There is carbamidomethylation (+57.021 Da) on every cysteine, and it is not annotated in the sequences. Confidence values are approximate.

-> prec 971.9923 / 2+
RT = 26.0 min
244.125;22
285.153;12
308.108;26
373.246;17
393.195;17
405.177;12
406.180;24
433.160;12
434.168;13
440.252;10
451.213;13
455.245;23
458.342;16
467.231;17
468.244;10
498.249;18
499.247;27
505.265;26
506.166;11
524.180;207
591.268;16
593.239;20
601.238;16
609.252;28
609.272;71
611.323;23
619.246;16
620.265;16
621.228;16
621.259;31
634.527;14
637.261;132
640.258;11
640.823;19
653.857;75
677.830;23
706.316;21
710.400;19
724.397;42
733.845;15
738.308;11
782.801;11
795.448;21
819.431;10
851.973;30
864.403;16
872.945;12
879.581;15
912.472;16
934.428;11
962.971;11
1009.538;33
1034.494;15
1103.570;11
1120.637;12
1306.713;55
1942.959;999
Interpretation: SECFIPTVVDALIHADR - 90%
Modified residues: only the fixed ones
Chemical formula: C85H135N23O27S
Calculated mass: 1941.9618 Da
Precursor mass error: +4.2 ppm
Cleavages seen: 6 of 16
Protein: Nucleotidyl transferase domain-containing protein (Amuc_0031, B2UL89)
Protein positions: 233-249
Species: Akkermansia muciniphila
Labelled peaks:
244.125;22 ?
285.153;12 ?
308.108;26 ?
373.246;17 ?
393.195;17 ?
405.177;12 ?
406.180;24 ?
433.160;12 ?
434.168;13 ?
440.252;10 ?
451.213;13 ?
455.245;23 ?
458.342;16 ?
467.231;17 ?
468.244;10 ?
498.249;18 ?
499.247;27 ?
505.265;26 y9 2+
506.166;11 b4-H2O
524.180;207 b4
591.268;16 ?
593.239;20 ?
601.238;16 ?
609.252;28 ?
609.272;71 a5
611.323;23 y5
619.246;16 b5-H2O
620.265;16 ?
621.228;16 ?
621.259;31 ?
634.527;14 ?
637.261;132 b5
640.258;11 ?
640.823;19 ?
653.857;75 y12 2+
677.830;23 ?
706.316;21 ?
710.400;19 y13 2+
724.397;42 y6
733.845;15 ?
738.308;11 ?
782.801;11 ?
795.448;21 y7
819.431;10 ?
851.973;30 ?
864.403;16 ?
872.945;12 ?
879.581;15 ?
912.472;16 ?
934.428;11 b8
962.971;11 precursor-H2O 2+
1009.538;33 y9
1034.494;15 ?
1103.570;11 ?
1120.637;12 ?
1306.713;55 y12
1942.959;999 precursor

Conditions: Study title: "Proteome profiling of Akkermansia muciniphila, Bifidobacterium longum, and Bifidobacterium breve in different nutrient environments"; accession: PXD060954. This sample is of Akkermansia muciniphila ATCC BAA-835 origin. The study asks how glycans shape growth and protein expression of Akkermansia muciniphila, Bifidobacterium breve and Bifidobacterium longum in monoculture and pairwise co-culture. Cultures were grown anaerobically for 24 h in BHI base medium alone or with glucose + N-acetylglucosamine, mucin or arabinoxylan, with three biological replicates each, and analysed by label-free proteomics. The sample: strain: ATCC BAA-835; treatment: monoculture; medium: BHI base medium; material: cell pellet; time: 24 h. Digestion protease: trypsin. Instrument | timsTOF Pro.